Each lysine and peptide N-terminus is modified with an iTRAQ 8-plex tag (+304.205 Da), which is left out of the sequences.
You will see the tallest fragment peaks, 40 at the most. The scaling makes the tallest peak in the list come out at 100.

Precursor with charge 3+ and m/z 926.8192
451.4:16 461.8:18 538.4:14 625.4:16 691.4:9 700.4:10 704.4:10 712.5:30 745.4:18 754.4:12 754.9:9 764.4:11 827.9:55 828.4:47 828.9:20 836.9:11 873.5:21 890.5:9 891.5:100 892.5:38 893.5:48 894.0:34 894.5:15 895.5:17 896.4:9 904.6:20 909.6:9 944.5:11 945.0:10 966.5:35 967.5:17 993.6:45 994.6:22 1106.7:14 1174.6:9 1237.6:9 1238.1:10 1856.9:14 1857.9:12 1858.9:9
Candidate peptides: {"DDGVSIPGEYTSFLAPISSSK": "confident, 99%"}
Calculated monoisotopic mass: 2777.4585 Da
Precursor mass error: -8.2 ppm
Share of listed intensity explained: 64%
Cleavages seen: 10 of 20
Source protein: Protein arginine N-methyltransferase 5 (Prmt5, A6KGU5)
Position in protein: 459-479
Protein's organism: Rattus norvegicus
Peak identities:
451.4 16 y1
461.8 18 y6++
538.4 14 y2
625.4 16 y3
691.4 9 b4
700.4 10 unknown
704.4 10 unknown
712.5 30 y4
745.4 18 unknown
754.4 12 b12-H2O++
754.9 9 unknown
764.4 11 unknown
827.9 55 b13-H2O++
828.4 47 unknown
828.9 20 unknown
836.9 11 b13++
873.5 21 b6-H2O
890.5 9 unknown
891.5 100 b6
892.5 38 b6 iso1
893.5 48 b14++
894.0 34 unknown
894.5 15 unknown
895.5 17 unknown
896.4 9 unknown
904.6 20 y6-H2O
909.6 9 unknown
944.5 11 y15++
945.0 10 unknown
966.5 35 unknown
967.5 17 unknown
993.6 45 y7
994.6 22 y7 iso1
1106.7 14 y8
1174.6 9 b9
1237.6 9 unknown
1238.1 10 unknown
1856.9 14 b15
1857.9 12 b15 iso1
1858.9 9 unknown

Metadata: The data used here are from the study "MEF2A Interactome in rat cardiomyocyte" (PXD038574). Species: Rattus norvegicus. Sample details: strain: Sprague Dawley; material: primary neonatal cardiomyocytes; treatment: anti-Flag immunoprecipitation; medium: DMEM/F12 with 10% fetal bovine serum; mixed conditions: 3 Flag-MEF2A transfected and 3 non-transfected control IPs. Peptides were produced with trypsin as the protease. Mass spectrometer Orbitrap Fusion, fragmentation CID. Fragments were measured at unit resolution, so match them within 0.5 m/z.